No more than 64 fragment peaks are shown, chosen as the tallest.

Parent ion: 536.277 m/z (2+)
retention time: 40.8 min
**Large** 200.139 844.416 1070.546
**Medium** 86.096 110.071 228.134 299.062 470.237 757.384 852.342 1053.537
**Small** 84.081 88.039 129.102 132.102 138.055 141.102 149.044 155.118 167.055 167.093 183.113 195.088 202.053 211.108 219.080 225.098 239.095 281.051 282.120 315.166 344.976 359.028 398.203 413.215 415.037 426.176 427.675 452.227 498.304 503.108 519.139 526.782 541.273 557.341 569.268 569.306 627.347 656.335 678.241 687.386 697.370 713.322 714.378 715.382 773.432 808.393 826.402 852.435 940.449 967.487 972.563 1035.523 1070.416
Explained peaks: {"y(1) +I": 132.10, "y(4) +HSG": 413.22, "y(5) +G": 470.24, "y(6) +V": 569.31, "y(7) +S": 656.34, "y(8) +T": 757.38, "y(9) +S": 844.42, "b(2) +NL": 228.13, "b(3) +S": 315.17, "b(10)": 940.45, "y(5)-H2O": 452.23, "y(9)-H2O": 826.40, "b(2)-NH3": 211.11, "b(4)-H2O": 398.20, "a(2)": 200.14, "int. GHS": 282.12, "imm L/I": 86.10, "imm H": 110.07}
Interpretation: NLSTSVGHSGI
How sure: 0.99
PTMs: none
Chemical formula: C44H74N14O17
Monoisotopic mass: 1070.5356 Da
Share of listed intensity explained: 39%
Backbone bonds with an ion: 7 of 10
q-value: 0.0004
Protein: Ankyrin repeat domain-containing protein 17 (ANKRD17, O75179)
Protein positions: 2449-2459
Protein's organism: Homo sapiens
Residues whose order the peaks leave open: N1-L2, H8-G10

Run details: The sample was prepared from Homo sapiens. Recorded for this sample: run type: fraction series; strain: SK-N-MC expressing HLA-A*02:01; material: cells; health: Ewing sarcoma; treatment: untreated; extract: HLA class I peptides (bb7.2 immunoprecipitation); fraction: 5. Protease digestion: not performed. Data were collected on Orbitrap Fusion.